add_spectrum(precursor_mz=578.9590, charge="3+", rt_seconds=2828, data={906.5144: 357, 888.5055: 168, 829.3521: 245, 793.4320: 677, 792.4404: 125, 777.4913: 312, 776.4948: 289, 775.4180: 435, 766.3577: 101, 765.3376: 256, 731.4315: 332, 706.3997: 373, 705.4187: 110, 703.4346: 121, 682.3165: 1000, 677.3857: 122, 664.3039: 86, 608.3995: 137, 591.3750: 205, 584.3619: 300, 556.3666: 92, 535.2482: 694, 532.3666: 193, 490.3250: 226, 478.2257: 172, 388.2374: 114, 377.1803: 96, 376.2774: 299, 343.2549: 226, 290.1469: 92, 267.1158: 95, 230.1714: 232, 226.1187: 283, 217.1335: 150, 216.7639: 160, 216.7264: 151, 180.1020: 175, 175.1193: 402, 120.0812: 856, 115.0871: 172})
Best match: [+229.1629]-IFTN[+0.9840]SLM[+15.9949]FGTSDR
Reliability: 98%
Modified residues: a TMT 6/10/11-plex tag on the N-terminus, deamidation on N4 and oxidation on M7
Molecular formula: C73[13C]4H120N17[15N]O25S
Calculated mass: 1733.8497 Da
Intensity explained: 62%
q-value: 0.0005
Protein match: Somatotropin (Gh1, P01244)
Annotation: {"120.0812": "imm F", "175.1193": "y1", "230.1714": "cleaved tag", "290.1469": "y2", "343.2549": "b1", "377.1803": "y3", "478.2257": "y4", "490.3250": "b2", "535.2482": "y5", "591.3750": "b3", "664.3039": "y6-H2O", "682.3165": "y6", "706.3997": "b4", "775.4180": "b5-H2O", "793.4320": "b5", "829.3521": "y7", "888.5055": "b6-H2O", "906.5144": "b6"}

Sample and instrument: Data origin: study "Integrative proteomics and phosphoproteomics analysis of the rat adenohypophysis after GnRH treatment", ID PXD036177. Sample from Rattus norvegicus. Sample details: material: adenohypophysis; multiplexed conditions: negative control and GnRH (gonadorelin) treated. Protease for the digest: trypsin. The mass spectrometer used was Q Exactive HF, with HCD as the fragmentation method.